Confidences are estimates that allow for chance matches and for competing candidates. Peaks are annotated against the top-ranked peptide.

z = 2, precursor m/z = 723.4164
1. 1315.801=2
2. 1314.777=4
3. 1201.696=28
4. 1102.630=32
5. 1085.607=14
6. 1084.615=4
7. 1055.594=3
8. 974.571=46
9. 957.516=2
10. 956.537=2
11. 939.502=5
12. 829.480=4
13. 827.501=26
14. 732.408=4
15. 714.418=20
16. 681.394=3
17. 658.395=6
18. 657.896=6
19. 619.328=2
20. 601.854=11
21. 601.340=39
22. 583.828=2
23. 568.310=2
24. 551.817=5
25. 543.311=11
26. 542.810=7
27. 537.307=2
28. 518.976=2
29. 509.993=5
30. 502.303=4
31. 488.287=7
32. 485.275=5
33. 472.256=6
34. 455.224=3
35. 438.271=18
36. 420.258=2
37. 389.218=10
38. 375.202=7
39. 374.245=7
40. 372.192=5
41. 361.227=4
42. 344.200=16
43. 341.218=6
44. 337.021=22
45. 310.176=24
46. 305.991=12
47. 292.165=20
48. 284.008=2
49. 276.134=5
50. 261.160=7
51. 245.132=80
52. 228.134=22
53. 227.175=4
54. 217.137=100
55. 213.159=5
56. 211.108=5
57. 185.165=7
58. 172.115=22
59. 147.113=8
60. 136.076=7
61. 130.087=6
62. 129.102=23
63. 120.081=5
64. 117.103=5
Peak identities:
y1	147.11
y2	310.18
y3	438.27
y4	601.34
y5	714.42
y6	827.50
y7	974.57
y8	1102.63
y8++	551.82
y9	1201.70
y10	1314.78
y10++	657.90
b2	245.13
b3	344.20
b4	472.26
b5	619.33
b6	732.41
y1-H2O	129.10
y1-NH3	130.09
y2-H2O	292.17
y3-H2O	420.26
y8-NH3	1085.61
a2	217.14
int LV-CO	185.17
int LV	213.16
int LL	227.18
int VQ	228.13
int FL	261.16
int QF	276.13
int LVQ	341.22
int FLL	374.25
int VQF	375.20
int QFL	389.22
int LVQF	488.29
int QFLL	502.30
int FLLY	537.31
int LYKY	568.31
F immonium	120.08
Y immonium	136.08
y10++ isotope	658.40
Proposed sequence: MLVQFLLYKYK (almost certain, 99%)
Chemical formula: C72H112N14O15S
Bond coverage: 10 of 10
Species: Homo sapiens
Observed mass: 1444.818 Da

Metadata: The analysed material came from Homo sapiens. Proteolysis was carried out with trypsin. Fragmentation: HCD.